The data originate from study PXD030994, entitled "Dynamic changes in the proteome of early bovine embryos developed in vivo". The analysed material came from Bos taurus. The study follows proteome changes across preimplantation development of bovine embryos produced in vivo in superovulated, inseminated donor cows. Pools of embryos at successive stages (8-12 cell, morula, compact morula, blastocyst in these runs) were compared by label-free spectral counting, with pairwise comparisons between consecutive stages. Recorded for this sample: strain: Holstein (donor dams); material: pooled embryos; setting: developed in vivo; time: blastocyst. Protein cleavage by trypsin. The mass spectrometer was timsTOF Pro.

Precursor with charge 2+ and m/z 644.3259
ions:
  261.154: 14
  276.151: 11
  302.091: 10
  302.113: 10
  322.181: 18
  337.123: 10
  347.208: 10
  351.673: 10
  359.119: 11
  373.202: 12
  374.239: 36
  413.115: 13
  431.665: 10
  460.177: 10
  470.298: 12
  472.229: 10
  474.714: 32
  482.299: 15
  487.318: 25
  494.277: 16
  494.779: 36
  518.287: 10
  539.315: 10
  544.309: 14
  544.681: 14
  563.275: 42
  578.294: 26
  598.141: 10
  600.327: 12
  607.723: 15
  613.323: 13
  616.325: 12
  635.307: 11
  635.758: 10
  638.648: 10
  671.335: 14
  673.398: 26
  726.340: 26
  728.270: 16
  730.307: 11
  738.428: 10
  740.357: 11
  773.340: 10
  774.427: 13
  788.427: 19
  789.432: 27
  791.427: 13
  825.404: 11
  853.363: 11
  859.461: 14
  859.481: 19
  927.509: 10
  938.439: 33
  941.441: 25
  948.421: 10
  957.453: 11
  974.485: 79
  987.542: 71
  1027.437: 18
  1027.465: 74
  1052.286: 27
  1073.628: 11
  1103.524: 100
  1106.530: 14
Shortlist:
  AIEDADWILNK 99%
Elemental formula: C58H90N14O19 | Monoisotopic mass: 1286.6507 Da | Share of listed intensity explained: 26% | Cleavages seen: 8 of 10 | Order not fixed by the main ion series: A1-I2, N10-K11
Peak annotations: y2 at 261.154 | y3 at 374.239 | y4 at 487.318 | y5 at 673.398 | y6 at 788.427 | y7 at 859.461 | y8 at 974.485 | y9 at 1103.524 | y4-NH3 at 470.298 | y8-NH3 at 957.453